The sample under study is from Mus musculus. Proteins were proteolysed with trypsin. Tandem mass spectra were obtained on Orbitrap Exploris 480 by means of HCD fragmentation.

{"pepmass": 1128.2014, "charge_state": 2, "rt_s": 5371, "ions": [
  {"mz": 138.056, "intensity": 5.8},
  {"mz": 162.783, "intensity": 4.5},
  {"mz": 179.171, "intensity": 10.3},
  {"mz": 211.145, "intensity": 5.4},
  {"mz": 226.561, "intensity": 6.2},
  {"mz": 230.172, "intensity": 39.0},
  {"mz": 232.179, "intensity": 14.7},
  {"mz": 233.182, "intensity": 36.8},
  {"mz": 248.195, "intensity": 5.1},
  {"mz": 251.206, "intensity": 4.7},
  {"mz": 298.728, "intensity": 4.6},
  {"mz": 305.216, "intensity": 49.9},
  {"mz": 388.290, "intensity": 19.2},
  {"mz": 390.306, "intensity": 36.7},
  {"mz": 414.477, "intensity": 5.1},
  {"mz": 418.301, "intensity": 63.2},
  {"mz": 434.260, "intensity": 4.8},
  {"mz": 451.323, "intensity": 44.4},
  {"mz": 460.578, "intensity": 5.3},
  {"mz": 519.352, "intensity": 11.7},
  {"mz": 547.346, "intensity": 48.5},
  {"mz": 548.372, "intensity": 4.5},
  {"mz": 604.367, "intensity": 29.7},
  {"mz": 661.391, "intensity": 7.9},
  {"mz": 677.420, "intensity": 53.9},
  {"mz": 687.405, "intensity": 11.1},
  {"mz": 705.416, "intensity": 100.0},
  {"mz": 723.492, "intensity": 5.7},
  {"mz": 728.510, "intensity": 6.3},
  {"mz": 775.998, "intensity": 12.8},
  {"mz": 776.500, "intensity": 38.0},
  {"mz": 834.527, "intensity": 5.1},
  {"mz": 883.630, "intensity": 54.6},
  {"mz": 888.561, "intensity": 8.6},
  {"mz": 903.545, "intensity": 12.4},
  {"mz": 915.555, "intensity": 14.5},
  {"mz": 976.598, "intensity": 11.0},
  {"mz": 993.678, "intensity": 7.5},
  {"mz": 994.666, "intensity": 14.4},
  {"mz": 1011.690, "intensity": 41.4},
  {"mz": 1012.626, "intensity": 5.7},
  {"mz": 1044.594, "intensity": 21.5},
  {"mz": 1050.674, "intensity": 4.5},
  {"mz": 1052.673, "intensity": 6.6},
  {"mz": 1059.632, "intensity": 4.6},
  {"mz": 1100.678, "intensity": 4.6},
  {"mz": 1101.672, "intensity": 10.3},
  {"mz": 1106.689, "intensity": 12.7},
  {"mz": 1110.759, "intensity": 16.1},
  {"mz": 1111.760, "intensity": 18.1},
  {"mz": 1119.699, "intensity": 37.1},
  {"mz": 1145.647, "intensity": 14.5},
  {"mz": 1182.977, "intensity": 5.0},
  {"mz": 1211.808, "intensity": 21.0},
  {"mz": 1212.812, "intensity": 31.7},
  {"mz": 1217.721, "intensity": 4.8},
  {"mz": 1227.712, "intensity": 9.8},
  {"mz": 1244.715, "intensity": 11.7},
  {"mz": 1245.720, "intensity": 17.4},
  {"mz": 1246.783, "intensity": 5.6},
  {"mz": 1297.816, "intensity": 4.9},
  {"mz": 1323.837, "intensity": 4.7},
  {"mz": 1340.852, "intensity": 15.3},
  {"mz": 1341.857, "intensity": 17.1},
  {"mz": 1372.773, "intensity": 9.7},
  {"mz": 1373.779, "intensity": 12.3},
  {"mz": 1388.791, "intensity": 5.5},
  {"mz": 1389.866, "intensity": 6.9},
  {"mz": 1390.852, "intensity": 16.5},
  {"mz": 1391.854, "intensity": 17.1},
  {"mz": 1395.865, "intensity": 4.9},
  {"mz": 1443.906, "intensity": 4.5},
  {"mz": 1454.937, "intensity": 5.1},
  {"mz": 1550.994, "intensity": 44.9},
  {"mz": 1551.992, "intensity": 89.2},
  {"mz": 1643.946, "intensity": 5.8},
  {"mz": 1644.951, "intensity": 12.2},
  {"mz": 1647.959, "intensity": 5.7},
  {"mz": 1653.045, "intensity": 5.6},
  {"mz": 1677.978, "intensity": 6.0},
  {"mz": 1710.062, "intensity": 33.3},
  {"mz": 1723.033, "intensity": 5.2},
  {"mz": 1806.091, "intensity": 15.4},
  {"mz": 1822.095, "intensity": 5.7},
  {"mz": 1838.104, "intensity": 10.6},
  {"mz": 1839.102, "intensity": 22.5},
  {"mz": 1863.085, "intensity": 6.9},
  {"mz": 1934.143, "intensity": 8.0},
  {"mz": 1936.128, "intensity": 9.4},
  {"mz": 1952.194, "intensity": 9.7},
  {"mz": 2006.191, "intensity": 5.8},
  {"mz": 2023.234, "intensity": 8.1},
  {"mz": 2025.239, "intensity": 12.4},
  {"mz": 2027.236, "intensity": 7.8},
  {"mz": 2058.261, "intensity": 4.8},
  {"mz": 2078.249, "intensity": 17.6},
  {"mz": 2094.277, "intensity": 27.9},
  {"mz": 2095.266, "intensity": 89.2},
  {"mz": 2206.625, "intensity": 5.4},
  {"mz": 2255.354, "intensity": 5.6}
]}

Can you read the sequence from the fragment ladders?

For the precursor at m/z 1128.2014 in charge state 2+, the neutral mass is 2254.388 Da.

y ions: C-terminus first, starting mass water plus a proton (19.018):
y1 451.323: +432.305 = K(+304.21)
y2 883.630: +432.307 = K(+304.21)
y3 1011.690: +128.060 = Q
y4 1110.759: +99.069 = V
y5 1211.808: +101.049 = T
y6 1340.852: +129.044 = E
y8 1550.994: +210.142 = perhaps L/I + P (order unknown)
y(n) 1838.104: +287.110 = perhaps T + W (order unknown)
MH+ minus the last y ion: 417.29 = L/I with the terminal +304.21

b ions read from the N-terminal end; the starting point is a proton (1.007):
b1 418.301: +417.294 = L/I with the terminal +304.21
b2 547.346: +129.045 = E
b3 604.367: +57.021 = G
b4 705.416: +101.049 = T
b6 915.555: +210.139 = perhaps L/I + P (order unknown)
b7 1044.594: +129.039 = E
b8 1145.647: +101.053 = T
b9 1244.715: +99.068 = V
b10 1372.773: +128.058 = Q
What remains between the final b ion and the whole peptide (MH+, less water)? 864.61 = perhaps K(+304.21) + K(+304.21)

Result: [TMTpro]-LEGT<210.139>ETVQK[TMTpro]K[TMTpro], incomplete where a mass is shown. Leu and Ile weigh the same, so both are written L.

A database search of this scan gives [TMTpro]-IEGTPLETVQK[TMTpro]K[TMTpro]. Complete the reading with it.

210.139 Da is PL, whose residues add up to 210.137.
Calculated mass 2254.372 Da; observed 2254.388 Da.

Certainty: high, 99%
Ion assignments:
- whole tag, 305.22
- a1, 390.31
- b1, 418.30
- y1, 451.32
- a2, 519.35
- b2, 547.35
- b3, 604.37
- a4, 677.42
- b4-H2O, 687.41
- b4, 705.42
- y8^2+, 776.00
- y2, 883.63
- b6, 915.56
- y3-H2O, 993.68
- y3-NH3, 994.67
- y3, 1011.69
- b7, 1044.59
- y4, 1110.76
- y4 isotope, 1111.76
- precursor-NH3^2+, 1119.70
- b8, 1145.65
- y5, 1211.81
- b9, 1244.72
- b9 isotope, 1245.72
- y6, 1340.85
- y6 isotope, 1341.86
- b10, 1372.77
- b10 isotope, 1373.78
- y8, 1550.99
- y11, 1838.10
- y11 isotope, 1839.10